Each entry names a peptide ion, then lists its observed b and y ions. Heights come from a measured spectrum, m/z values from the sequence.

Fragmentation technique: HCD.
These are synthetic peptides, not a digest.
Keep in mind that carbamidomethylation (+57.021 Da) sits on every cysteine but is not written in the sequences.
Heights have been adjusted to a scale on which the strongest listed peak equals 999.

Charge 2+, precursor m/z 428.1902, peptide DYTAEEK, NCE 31
147.1128	463	y1
276.1554	457	y2
279.0975	195	b2
405.1980	120	y3
476.2351	445	y4
577.2828	999	y5

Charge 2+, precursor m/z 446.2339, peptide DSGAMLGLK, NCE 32
147.1128	326	y1
203.0663	380	b2
260.0877	74	b3
260.1969	134	y2
281.1751	14	y5++
316.6936	16	y6++
317.2183	489	y3
331.1248	67	b4
345.2044	31	y7++
388.7204	12	y8++
430.3024	415	y4
462.1653	9	b5
561.3429	489	y5
632.3800	340	y6
689.4014	999	y7
776.4335	66	y8

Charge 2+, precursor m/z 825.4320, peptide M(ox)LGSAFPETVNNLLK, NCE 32
147.1128	42	y1
260.1969	65	y2
261.1267	649	b2
318.1482	247	b3
373.2809	29	y3
405.1802	112	b4
476.2173	98	b5
487.3239	76	y4
514.2928	111	y9++
587.8270	29	y10++
601.3668	190	y5
623.2858	61	b6
700.4352	64	y6
801.4828	116	y7
849.3811	4	b8
930.5255	48	y8
950.4288	4	b9
1027.5782	999	y9
1049.4972	2	b10
1174.6466	261	y10
1245.6837	105	y11
1277.5830	3	b12
1332.7158	74	y12
1389.7373	164	y13
1502.8213	12	y14

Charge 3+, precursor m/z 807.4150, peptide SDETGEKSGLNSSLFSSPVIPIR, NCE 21
175.1190	31	y1
203.0663	17	b2
332.1089	40	b3
347.7342	279	y6++
385.2558	558	y3
391.2502	90	y7++
433.1565	32	b4
490.1780	12	b5
498.3398	60	y4
508.3004	71	y9++
559.7516	28	b11++
564.8424	15	y10++
597.4083	36	y5
603.2676	47	b12++
619.2206	50	b6
646.7837	137	b13++
694.4610	999	y6
703.3257	249	b14++
747.3156	35	b7
776.8599	253	b15++
781.4930	390	y7
820.3759	167	b16++
834.3476	13	b8
863.8920	131	b17++
868.5251	564	y8
912.4183	11	b18++
961.9525	72	b19++
994.5442	36	y19++
1015.5935	490	y9
1018.4946	137	b20++
1045.0680	19	y20++
1118.4960	22	b11
1128.6776	71	y10
1205.5281	23	b12
1215.7096	19	y11
1292.5601	51	b13
1405.6442	109	b14
1552.7125	28	b15
1639.7446	22	b16
1726.7766	43	b17

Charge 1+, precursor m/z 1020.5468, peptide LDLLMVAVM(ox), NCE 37
166.0532	305	y1
229.1183	331	b2
265.1216	191	y2
336.1588	41	y3
342.2024	999	b3
435.2272	15	y4
455.2864	126	b4
586.3269	47	b5
685.3953	9	b6
756.4324	3	b7